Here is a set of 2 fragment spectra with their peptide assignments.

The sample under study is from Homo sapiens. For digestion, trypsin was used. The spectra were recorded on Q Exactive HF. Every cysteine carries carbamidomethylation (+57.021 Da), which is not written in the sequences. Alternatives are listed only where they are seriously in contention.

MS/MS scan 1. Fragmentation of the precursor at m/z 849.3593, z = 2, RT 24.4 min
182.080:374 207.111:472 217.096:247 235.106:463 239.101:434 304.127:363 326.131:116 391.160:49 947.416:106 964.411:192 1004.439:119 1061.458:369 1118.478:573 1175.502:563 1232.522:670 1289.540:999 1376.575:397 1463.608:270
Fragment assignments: y1 = 182.08, y2 = 239.10, y3 = 326.13, y9 = 947.42, y10 = 1004.44, y11 = 1061.46, y12 = 1118.48, y13 = 1175.50, y14 = 1232.52, y15 = 1289.54, y16 = 1376.58, y17 = 1463.61, b2 = 235.11, b12 = 964.41, b2-H2O = 217.10, b3-H2O = 304.13, b4-H2O = 391.16, a2 = 207.11
Proposed sequence: FSSSGGGGGGGRFSSSSGY
Confidence: very high
Matched intensity: 100% | Source protein: Keratin, type I cytoskeletal 9 (KRT9, P35527) | Order not fixed by the main ion series: F1-S2, G11-R12, F13-S16

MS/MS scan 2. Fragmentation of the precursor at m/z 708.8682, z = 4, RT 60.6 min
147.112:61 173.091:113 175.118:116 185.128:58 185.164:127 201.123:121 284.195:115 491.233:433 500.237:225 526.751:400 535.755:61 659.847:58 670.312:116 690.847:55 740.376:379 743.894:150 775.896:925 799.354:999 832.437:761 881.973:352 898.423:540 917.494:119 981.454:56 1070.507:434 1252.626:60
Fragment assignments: y1 = 147.11, y10 = 1252.63, y11^2 = 690.85, y12^2 = 740.38, y13^2 = 775.90, y14^2 = 832.44, y15^2 = 881.97, y16^2 = 917.49, b6 = 670.31, b7 = 799.35, b8 = 898.42, b9^2 = 500.24, b10 = 1070.51, b10^2 = 535.76, y13-CH4SO^2 = 743.89, b9-H2O = 981.45, b9-H2O^2 = 491.23, b10-H2O^2 = 526.75, internal TA = 173.09, internal LA = 185.13, internal VT = 201.12, internal AVL = 284.20
Proposed sequence: SVRPN(deam)DEVTAVLAVQTELKECM(ox)VVK
Confidence: high
Matched intensity: 96% | Source protein: Prolactin-inducible protein (PIP, P12273) | Order not fixed by the main ion series: S1-D6, T16-V24